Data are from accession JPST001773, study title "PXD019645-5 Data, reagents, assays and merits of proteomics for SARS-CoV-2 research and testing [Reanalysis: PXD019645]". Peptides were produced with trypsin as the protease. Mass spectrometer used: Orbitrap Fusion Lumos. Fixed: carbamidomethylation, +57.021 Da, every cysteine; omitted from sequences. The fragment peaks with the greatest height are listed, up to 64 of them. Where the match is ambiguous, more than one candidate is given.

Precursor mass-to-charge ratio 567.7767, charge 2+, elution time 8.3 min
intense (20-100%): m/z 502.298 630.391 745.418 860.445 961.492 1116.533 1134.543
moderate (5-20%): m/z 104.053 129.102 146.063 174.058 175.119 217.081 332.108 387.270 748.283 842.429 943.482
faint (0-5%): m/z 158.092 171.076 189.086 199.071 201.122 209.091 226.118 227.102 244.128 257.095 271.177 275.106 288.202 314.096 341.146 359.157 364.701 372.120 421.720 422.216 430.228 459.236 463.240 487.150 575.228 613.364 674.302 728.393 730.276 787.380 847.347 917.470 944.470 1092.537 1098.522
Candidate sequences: {"[Acetyl]-MTDDKDVLR": 0.99}
Monoisotopic mass: 1133.5387 Da
Mass error: +0.2 ppm
Share of listed intensity explained: 90%
Cleavages seen: 8 of 8
Precursor neutral mass: 1133.539 Da
Order not fixed by the main ion series: none
Fragment ions: y8 (961.492), prec (1134.543), y6 (745.418), y7 (860.445), y5 (630.391), y4 (502.298), y3 (387.270), a1 (146.063), y1 (175.119), b1 (174.058), y8-H2O (943.482), imm. M (104.053), b6 (748.283), int(TDD) (332.108), y7-H2O (842.429), int(TD) (217.081), y2 (288.202), b2 (275.106), y8-NH3 (944.470), b2-H2O (257.095), y5-NH3 (613.364), int(DK) (244.128), b7 (847.347), int(TD-CO) (189.086), b3-H2O (372.120), y2-NH3 (271.177), b4-H2O (487.150), y7-NH3^2+ (422.216), b6-H2O (730.276), int(DDK) (359.157), y6-NH3^2+ (364.701), y7-H2O^2+ (421.720), y1-NH3 (158.092), y6-NH3 (728.393), int(TDD-H2O) (314.096), int(TD-H2O) (199.071)